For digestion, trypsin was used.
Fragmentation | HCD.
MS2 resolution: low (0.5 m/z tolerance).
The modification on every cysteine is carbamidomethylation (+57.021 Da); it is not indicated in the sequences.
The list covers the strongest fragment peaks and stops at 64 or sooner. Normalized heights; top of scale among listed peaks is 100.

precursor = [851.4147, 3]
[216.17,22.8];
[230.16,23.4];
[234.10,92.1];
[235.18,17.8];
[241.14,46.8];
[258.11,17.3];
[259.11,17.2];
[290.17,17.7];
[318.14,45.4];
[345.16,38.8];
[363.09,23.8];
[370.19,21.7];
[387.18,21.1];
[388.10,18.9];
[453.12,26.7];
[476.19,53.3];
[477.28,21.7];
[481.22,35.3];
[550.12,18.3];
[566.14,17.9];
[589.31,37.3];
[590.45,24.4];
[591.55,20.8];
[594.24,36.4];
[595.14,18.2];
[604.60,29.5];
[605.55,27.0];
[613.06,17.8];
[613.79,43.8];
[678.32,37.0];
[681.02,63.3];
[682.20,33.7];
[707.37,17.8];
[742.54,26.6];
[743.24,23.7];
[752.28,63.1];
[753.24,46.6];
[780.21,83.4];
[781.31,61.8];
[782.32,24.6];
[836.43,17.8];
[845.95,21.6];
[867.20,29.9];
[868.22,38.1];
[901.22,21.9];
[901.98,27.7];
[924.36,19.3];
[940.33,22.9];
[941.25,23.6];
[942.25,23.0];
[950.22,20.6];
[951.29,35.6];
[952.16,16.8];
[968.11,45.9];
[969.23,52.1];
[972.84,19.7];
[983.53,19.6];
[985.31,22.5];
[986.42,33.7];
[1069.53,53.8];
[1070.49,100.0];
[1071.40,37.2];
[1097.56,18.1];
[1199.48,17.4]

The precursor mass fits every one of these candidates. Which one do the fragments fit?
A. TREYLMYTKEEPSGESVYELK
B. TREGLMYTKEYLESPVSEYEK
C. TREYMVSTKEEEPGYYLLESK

Answer: C
Ion matches (b and y): 8 for A, 7 for B and 17 for C.

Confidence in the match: 0.99
Assigned peaks: 234.10 (y2), 258.11 (b2), 363.09 (y3), 387.18 (b3), 476.19 (y4), 477.28 (y4+i), 550.12 (b4), 589.31 (y5), 613.79 (b10(2+)), 681.02 (b5), 682.20 (b5+i), 742.54 (b12(2+)), 752.28 (y6), 780.21 (b6), 867.20 (b7), 901.22 (b15(2+)), 940.33 (a8), 950.22 (b8-H2O), 1069.53 (y9)